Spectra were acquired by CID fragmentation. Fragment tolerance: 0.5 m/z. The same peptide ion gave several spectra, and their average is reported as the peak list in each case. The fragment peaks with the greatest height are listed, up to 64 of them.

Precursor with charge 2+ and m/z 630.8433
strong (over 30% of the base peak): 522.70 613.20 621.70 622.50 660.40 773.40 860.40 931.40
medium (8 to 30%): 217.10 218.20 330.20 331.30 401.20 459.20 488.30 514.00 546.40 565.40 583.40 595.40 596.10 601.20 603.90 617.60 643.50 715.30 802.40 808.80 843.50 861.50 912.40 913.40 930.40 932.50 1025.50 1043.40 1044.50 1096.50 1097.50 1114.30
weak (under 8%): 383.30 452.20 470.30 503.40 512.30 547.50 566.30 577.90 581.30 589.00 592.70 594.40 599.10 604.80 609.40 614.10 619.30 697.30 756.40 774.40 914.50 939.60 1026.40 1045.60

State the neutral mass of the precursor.
1259.672 Da, i.e. (m/z − 1.00728) × 2.

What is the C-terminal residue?
Lysine [K].

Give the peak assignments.
  459.20 y4
  546.40 y5 +S
  660.40 y6 +N
  773.40 y7 +L
  860.40 y8 +S
  931.40 y9 +A
  1044.50 y10 +I
  522.70 y10²⁺
  217.10 b2 +SE
  330.20 b3 +I
  401.20 b4 +A
  488.30 b5 +S
  601.20 b6 +L
  715.30 b7 +N
  802.40 b8 +S
  930.40 b9 +Q
  1043.40 b10 +L
  756.40 y7-NH3
  383.30 b4-H2O
  470.30 b5-H2O
  697.30 b7-H2O
  912.40 b9-H2O
  1025.50 b10-H2O
  1096.50 b11-H2O
  913.40 b9-NH3 or y9-H2O
  621.70 parent-H2O²⁺
  547.50 y5 13C
  861.50 y8 13C
  932.50 y9 13C
  1045.60 y10 13C

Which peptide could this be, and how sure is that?
SEIASLNSQLAK (very strong, 99%)

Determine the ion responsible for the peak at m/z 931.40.
Ion: y9. m/z: 931.40. Corresponds to the last 9 residues (ASLNSQLAK), charge 1+.

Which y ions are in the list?
y4, y5, y6, y7, y8, y9 and y10.